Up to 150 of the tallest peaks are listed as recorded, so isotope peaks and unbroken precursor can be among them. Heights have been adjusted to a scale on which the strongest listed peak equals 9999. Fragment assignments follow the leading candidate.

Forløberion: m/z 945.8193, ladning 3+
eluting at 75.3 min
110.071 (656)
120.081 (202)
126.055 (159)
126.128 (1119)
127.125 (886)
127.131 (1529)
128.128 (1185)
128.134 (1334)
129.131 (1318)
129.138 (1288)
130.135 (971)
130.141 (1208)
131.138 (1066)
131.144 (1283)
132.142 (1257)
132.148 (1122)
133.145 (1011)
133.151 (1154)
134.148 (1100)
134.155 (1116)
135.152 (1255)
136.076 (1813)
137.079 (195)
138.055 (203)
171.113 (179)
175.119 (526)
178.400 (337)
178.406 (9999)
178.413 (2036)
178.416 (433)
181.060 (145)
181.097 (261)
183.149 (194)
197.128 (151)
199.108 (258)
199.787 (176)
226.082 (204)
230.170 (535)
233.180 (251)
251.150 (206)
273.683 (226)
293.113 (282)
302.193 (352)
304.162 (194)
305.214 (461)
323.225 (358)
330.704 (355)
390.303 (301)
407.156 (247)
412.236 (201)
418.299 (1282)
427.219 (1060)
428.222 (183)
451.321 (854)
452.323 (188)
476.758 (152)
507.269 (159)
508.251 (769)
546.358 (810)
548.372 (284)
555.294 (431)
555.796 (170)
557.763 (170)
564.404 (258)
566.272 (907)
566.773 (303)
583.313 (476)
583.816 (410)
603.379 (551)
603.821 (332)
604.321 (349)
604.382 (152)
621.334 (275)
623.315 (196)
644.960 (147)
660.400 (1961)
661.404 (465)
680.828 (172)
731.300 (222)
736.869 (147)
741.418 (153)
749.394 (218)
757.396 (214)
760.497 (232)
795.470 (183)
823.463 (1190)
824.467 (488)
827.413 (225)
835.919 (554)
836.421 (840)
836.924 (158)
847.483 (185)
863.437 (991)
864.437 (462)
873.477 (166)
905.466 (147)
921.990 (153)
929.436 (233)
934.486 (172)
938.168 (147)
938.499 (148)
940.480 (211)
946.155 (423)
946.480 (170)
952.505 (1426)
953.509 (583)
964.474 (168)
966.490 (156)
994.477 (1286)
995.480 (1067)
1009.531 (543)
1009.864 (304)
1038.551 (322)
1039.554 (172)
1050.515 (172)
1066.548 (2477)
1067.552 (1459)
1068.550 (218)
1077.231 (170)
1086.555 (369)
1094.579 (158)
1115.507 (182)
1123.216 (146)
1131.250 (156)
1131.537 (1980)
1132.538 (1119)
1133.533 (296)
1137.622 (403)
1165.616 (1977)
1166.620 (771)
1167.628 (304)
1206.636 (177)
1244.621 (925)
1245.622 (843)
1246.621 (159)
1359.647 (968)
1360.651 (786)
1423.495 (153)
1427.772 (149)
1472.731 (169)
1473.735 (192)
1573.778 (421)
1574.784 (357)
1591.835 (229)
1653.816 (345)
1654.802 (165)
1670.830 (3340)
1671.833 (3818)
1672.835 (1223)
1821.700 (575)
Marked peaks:
ion	m/z
y1 +R	175.119
y2 +E	304.162
y4 +GF	508.251
y5 +I	621.334
y6 +Q	749.394
y7 +N	863.437
y8 +M	994.477
y9 +H	1131.537
y9++	566.272
y10 +I	1244.621
y11 +D	1359.647
y12 +I	1472.731
y12++	736.869
y13 +T	1573.778
y14 +P	1670.830
y14++	835.919
b1 +[TMTpro]-I	418.299
b2 +Q	546.358
b3 +G	603.379
b4 +G	660.400
b5 +Y	823.463
b6 +E	952.505
b7 +N	1066.548
b8 +V	1165.616
b12	1591.835
y9-NH3++	557.763
y14-NH3	1653.816
y14-NH3++	827.413
b6-H2O	934.486
a1	390.303
a5	795.470
a7	1038.551
a8	1137.622
internal IG	171.113
internal PT-H2O	181.097
internal VP	197.128
internal PT	199.108
internal IH	251.150
internal YE	293.113
internal YEN	407.156
internal PTID	427.219
immonium H	110.071
immonium F	120.081
immonium Y	136.076
tag ion	305.214
reporter	126.128
reporter	127.125
reporter	127.131
reporter	128.128
reporter	128.134
reporter	129.131
reporter	129.138
reporter	130.135
reporter	130.141
reporter	131.138
reporter	131.144
reporter	132.142
reporter	132.148
reporter	133.145
reporter	133.151
reporter	134.148
reporter	134.155
reporter	135.152
immonium Y M+1	137.079
internal PTID M+1	428.222
y9++ M+1	566.773
b3 M+1	604.382
b4 M+1	661.404
b5 M+1	824.467
y14++ M+1	836.421
y14++ M+2	836.924
y7 M+1	864.437
b6 M+1	953.509
y8 M+1	995.480
a7 M+1	1039.554
b7 M+1	1067.552
b7 M+2	1068.550
y9 M+1	1132.538
y9 M+2	1133.533
b8 M+1	1166.620
b8 M+2	1167.628
y10 M+1	1245.622
y10 M+2	1246.621
y11 M+1	1360.651
y12 M+1	1473.735
y13 M+1	1574.784
y14 M+1	1671.833
y14 M+2	1672.835
Leading candidate: [TMTpro]-IQGGYENVPTIDIHMNQIGFER
Assignment confidence: high, 99%
Alternative assignments: -
Chemical formula: C119[13C]7H196N32[15N]2O38S
Monoisotopic mass: 2834.4346 Da
Error: +0.5 ppm
Matched intensity: 72%
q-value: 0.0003
Neutral mass: 2834.436 Da

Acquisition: The sample was obtained from Homo sapiens. Sample conditions: strain: HCT116; material: cell lysate; extract: soluble fraction after 48-58 °C heat gradient; multiplexed treatments: water control, O-acetyl-ADP-ribose, ADP-ribose, nicotinamide, NAD, AMP (1 mM each). The protease here was trypsin. Spectra from Orbitrap Fusion Lumos, fragmentation method HCD.